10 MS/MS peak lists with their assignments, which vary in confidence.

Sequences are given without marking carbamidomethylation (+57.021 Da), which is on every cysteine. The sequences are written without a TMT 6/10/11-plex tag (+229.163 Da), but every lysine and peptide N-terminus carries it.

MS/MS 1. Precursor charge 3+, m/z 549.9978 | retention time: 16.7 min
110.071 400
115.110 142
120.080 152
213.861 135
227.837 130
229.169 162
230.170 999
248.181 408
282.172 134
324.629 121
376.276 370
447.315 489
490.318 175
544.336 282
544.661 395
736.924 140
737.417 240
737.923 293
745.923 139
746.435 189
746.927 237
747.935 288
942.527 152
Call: unidentified
Precursor neutral mass: 1646.972 Da

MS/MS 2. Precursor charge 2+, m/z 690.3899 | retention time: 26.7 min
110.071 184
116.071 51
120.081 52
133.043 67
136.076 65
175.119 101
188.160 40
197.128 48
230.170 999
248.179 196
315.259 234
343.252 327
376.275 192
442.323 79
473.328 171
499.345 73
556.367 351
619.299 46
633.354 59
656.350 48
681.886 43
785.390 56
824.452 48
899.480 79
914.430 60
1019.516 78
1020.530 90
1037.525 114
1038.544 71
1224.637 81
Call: unassigned
Precursor neutral mass: 1378.765 Da

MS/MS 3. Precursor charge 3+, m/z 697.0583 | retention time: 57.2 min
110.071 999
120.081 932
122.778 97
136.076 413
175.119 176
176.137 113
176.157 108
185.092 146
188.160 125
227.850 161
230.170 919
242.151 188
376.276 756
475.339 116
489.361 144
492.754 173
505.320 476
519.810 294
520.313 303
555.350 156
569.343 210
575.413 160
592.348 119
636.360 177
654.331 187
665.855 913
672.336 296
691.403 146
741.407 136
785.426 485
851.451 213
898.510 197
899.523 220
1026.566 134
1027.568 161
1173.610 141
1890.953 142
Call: EPESILQVLSQMEK (0.99)
Mass error: -0.6 ppm | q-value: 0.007 | Taxon: Homo sapiens | Precursor neutral mass: 2088.153 Da
Peak labels: 230.170 = whole tag | 376.276 = y_1 | 505.320 = y_2 | 636.360 = y_3 | 654.331 = b_4-18 | 672.336 = b_4 | 785.426 = b_5 | 851.451 = y_5 | 898.510 = b_6 | 1026.566 = b_7 | 1027.568 = b_7+i

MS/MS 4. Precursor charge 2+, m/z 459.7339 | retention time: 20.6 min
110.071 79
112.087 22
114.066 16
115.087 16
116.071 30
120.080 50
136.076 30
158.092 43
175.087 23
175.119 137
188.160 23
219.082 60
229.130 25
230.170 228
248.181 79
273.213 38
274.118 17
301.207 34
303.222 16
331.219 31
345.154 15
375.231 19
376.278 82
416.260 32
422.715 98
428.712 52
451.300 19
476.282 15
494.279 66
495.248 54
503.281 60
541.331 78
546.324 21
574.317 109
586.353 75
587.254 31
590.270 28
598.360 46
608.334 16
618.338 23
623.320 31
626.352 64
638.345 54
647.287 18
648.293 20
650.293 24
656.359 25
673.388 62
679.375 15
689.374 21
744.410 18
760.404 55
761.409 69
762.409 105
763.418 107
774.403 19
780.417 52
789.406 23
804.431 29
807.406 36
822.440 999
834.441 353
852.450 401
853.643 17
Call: no peptide assigned
Precursor neutral mass: 917.453 Da

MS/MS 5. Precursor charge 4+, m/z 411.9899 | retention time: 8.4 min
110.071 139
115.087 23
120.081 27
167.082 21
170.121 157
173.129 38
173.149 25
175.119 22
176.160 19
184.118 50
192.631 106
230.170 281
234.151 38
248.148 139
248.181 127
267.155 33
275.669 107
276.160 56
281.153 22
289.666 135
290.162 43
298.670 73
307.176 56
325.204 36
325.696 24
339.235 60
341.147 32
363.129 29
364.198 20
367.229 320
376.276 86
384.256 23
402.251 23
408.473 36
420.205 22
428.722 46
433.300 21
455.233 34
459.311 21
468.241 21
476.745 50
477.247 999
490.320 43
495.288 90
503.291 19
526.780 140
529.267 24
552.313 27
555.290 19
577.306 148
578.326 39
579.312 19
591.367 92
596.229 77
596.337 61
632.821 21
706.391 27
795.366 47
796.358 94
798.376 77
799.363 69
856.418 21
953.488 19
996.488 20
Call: unidentified
Precursor neutral mass: 1643.930 Da

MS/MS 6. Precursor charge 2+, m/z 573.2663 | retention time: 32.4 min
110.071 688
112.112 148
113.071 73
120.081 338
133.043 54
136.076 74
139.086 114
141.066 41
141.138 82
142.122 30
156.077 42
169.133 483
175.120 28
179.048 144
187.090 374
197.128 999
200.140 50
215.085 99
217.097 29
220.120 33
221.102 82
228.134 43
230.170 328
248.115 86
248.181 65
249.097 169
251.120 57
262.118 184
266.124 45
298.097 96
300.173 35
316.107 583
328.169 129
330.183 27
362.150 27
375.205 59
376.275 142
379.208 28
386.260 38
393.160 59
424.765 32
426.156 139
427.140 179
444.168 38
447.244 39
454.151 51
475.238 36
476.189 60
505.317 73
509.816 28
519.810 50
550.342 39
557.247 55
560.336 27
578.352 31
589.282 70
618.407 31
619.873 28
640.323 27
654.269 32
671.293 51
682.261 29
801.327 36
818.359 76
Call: none found
Precursor neutral mass: 1144.518 Da

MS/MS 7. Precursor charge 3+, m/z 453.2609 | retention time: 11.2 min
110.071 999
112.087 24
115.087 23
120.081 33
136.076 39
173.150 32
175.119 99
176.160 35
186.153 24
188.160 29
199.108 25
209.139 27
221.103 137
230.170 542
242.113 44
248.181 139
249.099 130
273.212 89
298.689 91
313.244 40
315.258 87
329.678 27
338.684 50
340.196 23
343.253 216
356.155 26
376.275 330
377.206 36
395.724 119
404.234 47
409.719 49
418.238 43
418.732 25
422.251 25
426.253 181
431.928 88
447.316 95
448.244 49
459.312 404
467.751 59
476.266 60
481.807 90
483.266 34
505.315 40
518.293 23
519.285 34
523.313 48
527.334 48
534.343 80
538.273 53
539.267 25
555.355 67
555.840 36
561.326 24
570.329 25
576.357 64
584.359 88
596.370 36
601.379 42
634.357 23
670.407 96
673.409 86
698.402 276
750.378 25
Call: LPSGNHM[+15.9949]K (0.70)
Precursor neutral mass: 1356.761 Da
Peak labels: 110.071 = immonium H | 230.170 = whole tag | 242.113 = internal PSG | 315.258 = a_1 | 343.253 = b_1 | 356.155 = internal PSGN | 376.275 = y_1 | 409.719 = b_6-17^2 | 418.238 = b_6^2 | 431.928 = parent-64^3 | 459.312 = y_2-64 | 523.313 = y_2 | 527.334 = b_3 | 584.359 = b_4 | 596.370 = y_3-64 | 670.407 = a_5 | 698.402 = b_5

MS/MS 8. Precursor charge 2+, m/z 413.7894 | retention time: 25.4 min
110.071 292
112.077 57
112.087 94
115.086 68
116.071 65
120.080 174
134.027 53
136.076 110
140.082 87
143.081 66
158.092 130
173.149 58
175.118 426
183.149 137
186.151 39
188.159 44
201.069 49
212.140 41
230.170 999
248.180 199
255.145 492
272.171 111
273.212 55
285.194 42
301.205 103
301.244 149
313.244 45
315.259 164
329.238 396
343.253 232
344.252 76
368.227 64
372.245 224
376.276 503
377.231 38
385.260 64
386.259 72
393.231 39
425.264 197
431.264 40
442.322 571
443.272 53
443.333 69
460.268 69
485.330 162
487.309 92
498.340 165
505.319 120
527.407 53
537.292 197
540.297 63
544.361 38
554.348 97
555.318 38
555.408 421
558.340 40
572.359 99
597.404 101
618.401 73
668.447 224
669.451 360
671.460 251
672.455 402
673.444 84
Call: no confident match
Precursor neutral mass: 825.564 Da

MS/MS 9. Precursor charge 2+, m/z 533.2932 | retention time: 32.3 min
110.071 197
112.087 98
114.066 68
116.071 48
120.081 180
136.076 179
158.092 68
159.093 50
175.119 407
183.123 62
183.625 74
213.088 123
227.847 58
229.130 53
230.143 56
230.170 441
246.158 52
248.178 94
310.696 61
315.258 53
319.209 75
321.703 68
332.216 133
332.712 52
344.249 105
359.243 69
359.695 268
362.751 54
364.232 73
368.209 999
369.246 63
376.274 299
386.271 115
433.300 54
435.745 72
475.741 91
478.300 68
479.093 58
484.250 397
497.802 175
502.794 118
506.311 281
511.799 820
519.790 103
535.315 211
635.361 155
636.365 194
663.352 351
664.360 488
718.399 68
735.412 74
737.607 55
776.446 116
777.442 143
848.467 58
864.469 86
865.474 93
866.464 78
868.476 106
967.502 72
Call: no confident match
Precursor neutral mass: 1064.572 Da

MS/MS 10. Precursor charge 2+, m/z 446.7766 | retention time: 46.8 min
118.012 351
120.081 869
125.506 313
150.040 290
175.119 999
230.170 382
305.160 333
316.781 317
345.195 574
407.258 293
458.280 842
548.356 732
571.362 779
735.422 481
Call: no peptide assigned
Precursor neutral mass: 891.539 Da

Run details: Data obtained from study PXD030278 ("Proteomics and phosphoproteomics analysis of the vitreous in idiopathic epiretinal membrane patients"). organism=Homo sapiens. Sample conditions: material: vitreous humor. The protein sample was treated with trypsin for digestion. The measurements used Orbitrap Exploris 480 as the mass spectrometer and HCD for fragmentation.